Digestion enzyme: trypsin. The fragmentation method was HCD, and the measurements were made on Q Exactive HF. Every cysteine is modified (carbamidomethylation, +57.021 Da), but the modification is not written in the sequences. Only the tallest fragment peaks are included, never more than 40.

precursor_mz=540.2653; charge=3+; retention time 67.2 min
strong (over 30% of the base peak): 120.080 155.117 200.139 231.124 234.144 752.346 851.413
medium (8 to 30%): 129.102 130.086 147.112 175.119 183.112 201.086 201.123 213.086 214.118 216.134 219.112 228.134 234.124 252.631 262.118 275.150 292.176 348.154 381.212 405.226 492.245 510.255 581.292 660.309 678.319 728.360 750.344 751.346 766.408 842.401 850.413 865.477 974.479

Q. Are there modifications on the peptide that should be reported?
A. Yes: an acetaldehyde adduct on the N-terminus.

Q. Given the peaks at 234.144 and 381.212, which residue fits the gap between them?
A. It works out to 147.068, which fits phenylalanine (F) (residue mass 147.068).

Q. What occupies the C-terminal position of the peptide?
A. That is lysine (K).

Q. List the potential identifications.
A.
1. [+26.0157]-KHPDSSVNFAEFSK - probable

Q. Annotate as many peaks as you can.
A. immonium F 120.08; y1-H2O 129.10; y1-NH3 130.09; y1 147.11; b1 155.12; internal AE 201.09; internal PD 213.09; internal VN 214.12; y2-H2O 216.13; internal FA 219.11; internal NF-CO 234.12; y2 234.14; b4++ 252.63; internal NF 262.12; b2-NH3 275.15; b2 292.18; internal FAE 348.15; y3 381.21; y4-H2O 492.25; y4 510.26; y5 581.29; b6-H2O 660.31; b6 678.32; y6 728.36; y7 842.40

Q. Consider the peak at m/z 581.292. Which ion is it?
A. The annotation at m/z 581.292 is y5, which stands for the last 5 residues (AEFSK), charge 1+.

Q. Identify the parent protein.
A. High mobility group protein B2 (HMGB2, P26583), residues 30 to 43.

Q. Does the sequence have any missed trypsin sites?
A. 1 (after K1).

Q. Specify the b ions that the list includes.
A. b1, b2, b4 and b6.